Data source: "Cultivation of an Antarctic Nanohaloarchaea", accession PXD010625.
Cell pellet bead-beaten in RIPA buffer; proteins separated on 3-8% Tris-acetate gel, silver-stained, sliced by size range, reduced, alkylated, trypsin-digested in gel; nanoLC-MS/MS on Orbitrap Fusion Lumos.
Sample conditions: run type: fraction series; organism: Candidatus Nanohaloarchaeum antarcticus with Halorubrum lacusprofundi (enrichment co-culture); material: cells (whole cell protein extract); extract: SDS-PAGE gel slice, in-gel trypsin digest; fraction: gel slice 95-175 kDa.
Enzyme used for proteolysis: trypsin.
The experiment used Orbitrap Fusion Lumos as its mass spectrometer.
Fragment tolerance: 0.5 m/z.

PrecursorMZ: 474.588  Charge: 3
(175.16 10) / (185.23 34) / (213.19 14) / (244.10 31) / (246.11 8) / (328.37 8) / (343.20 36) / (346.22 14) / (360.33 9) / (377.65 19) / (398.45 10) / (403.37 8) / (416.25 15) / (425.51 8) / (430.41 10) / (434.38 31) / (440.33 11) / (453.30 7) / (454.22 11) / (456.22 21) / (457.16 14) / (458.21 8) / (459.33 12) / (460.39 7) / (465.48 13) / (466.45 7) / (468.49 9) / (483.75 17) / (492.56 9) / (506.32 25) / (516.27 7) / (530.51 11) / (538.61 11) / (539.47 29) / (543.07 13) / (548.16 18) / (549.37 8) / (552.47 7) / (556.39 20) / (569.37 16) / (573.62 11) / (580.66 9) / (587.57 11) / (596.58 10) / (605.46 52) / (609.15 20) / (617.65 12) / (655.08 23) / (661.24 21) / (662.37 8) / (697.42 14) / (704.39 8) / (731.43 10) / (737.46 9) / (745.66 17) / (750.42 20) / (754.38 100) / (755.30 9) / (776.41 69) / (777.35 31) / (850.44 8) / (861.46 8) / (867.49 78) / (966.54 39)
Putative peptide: LVDQVIGQEH[+57.0215]AR
Conf.: strong
Lower-ranked matches: LVDQVIGQE[+57.0215]HAR, very weak
Same sequence; the site is what is uncertain.
Molecular formula: C60H100N20O20
Theoretical neutral mass: 1420.7423 Da
Observed mass: 1420.742 Da
Fragment annotation under the best match:
(175.16 10) <y1> / (185.23 34) <a2> / (213.19 14) <b2> / (244.10 31) <?> / (246.11 8) <y2> / (328.37 8) <b3> / (343.20 36) <?> / (346.22 14) <?> / (360.33 9) <?> / (377.65 19) <y6²⁺> / (398.45 10) <?> / (403.37 8) <?> / (416.25 15) <?> / (425.51 8) <?> / (430.41 10) <?> / (434.38 31) <y7²⁺> / (440.33 11) <y3> / (453.30 7) <?> / (454.22 11) <?> / (456.22 21) <b4> / (457.16 14) <?> / (458.21 8) <?> / (459.33 12) <?> / (460.39 7) <?> / (465.48 13) <?> / (466.45 7) <?> / (468.49 9) <?> / (483.75 17) <y8²⁺> / (492.56 9) <?> / (506.32 25) <?> / (516.27 7) <?> / (530.51 11) <?> / (538.61 11) <?> / (539.47 29) <?> / (543.07 13) <?> / (548.16 18) <y9²⁺> / (549.37 8) <?> / (552.47 7) <?> / (556.39 20) <?> / (569.37 16) <y4> / (573.62 11) <?> / (580.66 9) <?> / (587.57 11) <?> / (596.58 10) <?> / (605.46 52) <y10²⁺> / (609.15 20) <?> / (617.65 12) <?> / (655.08 23) <y11²⁺> / (661.24 21) <?> / (662.37 8) <?> / (697.42 14) <y5> / (704.39 8) <?> / (731.43 10) <?> / (737.46 9) <?> / (745.66 17) <?> / (750.42 20) <?> / (754.38 100) <y6> / (755.30 9) <y6+i> / (776.41 69) <?> / (777.35 31) <?> / (850.44 8) <y7-NH3> / (861.46 8) <?> / (867.49 78) <y7> / (966.54 39) <y8>